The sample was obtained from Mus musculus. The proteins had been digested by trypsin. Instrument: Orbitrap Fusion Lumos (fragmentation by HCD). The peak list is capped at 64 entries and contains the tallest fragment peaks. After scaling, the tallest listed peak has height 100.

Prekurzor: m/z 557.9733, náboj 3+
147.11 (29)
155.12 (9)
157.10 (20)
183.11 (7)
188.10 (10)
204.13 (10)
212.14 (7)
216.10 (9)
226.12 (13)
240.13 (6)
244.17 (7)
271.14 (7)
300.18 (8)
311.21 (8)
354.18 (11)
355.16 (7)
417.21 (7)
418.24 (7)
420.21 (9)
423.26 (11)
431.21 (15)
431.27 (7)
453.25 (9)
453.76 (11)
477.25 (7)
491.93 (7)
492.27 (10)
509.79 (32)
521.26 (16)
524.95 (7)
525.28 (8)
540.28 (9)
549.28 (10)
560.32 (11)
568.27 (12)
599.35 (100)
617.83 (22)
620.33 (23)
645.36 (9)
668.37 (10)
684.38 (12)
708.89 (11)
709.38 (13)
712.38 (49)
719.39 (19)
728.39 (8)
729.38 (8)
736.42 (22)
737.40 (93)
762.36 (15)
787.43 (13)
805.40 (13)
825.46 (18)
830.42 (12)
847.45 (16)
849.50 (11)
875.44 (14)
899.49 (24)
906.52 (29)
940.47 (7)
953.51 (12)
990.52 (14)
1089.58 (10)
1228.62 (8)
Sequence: RPNSGSLIQVVTTDGK
Assignment confidence: confident, 99%
Elemental formula: C70H122N22O25
Calculated mass: 1670.8951 Da
Matched intensity: 24%
Backbone bonds with an ion: 8 of 15
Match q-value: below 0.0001
Protein: Dihydropteridine reductase (Qdpr, Q8BVI4)
Residues: 218-233
Organism: Mus musculus
Residues whose order the peaks leave open: R1-L7, T13-D14
Fragment annotation: 147.11 [y1], 204.13 [y2], 420.21 [y4], 521.26 [y5], 620.33 [y6], 719.39 [y7], 847.45 [y8], 712.38 [b7], 825.46 [b8], 953.51 [b9], 830.42 [y8-NH3], 668.37 [b13-H2O^2], 684.38 [a7]